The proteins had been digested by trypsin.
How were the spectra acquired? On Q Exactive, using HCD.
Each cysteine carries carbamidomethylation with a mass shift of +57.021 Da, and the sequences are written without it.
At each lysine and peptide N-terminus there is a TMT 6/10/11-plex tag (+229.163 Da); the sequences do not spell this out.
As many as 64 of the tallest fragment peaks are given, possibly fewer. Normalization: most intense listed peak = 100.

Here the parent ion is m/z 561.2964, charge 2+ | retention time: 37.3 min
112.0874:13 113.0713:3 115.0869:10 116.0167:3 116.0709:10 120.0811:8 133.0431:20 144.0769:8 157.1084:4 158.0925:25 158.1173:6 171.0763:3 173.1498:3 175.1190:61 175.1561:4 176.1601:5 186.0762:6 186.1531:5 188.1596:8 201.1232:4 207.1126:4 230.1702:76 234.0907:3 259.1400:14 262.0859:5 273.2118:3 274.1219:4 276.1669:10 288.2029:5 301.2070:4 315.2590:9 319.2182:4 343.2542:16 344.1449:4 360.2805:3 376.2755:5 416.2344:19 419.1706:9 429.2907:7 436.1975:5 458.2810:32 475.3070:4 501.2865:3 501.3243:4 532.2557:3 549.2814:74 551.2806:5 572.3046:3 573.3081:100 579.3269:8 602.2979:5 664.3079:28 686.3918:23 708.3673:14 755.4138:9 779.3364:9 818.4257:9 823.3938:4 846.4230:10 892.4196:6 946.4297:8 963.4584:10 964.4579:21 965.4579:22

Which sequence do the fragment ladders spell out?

For the precursor at m/z 561.2964 in charge state 2+, the neutral mass is 1120.578 Da.

y-ion ladder, read starting at the C-terminus, from H2O plus a proton (19.018):
y1 175.1190: +156.1012 = R
y2 276.1669: +101.0479 = T
y3 436.1975: +160.0306 = C(+57.02)
y4 549.2814: +113.0839 = L/I
y5 664.3079: +115.0265 = D
y6 779.3364: +115.0285 = D
Delta (MH+ - last y): 342.25 = L/I with the terminal +229.16

Take a proton (1.007) as the start and read the b series from the N-terminus:
b1 343.2542: +342.2469 = L/I with the terminal +229.16
b2 458.2810: +115.0268 = D
b3 573.3081: +115.0271 = D
b4 686.3918: +113.0837 = L/I
b5 846.4230: +160.0312 = C(+57.02)
Remaining mass between the last b ion and MH+ - H2O: 257.15 = a gap (could be R + T, in either order)

LDDLCTR matches; calculated mass 1120.575 Da. Note that the steps do not separate L from I.

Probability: 99%
Labelled peaks:
175.1190	y1
276.1669	y2
436.1975	y3
549.2814	y4
664.3079	y5
779.3364	y6
343.2542	b1
458.2810	b2
573.3081	b3
686.3918	b4
846.4230	b5
157.1084	y1-H2O
158.0925	y1-NH3
259.1400	y2-NH3
419.1706	y3-NH3
532.2557	y4-NH3
315.2590	a1
818.4257	a5
234.0907	CT-CO internal
262.0859	CT internal
274.1219	LC internal
344.1449	DDL internal
112.0874	Imm-R-NH3
133.0431	Imm-C(cam)
230.1702	intact tag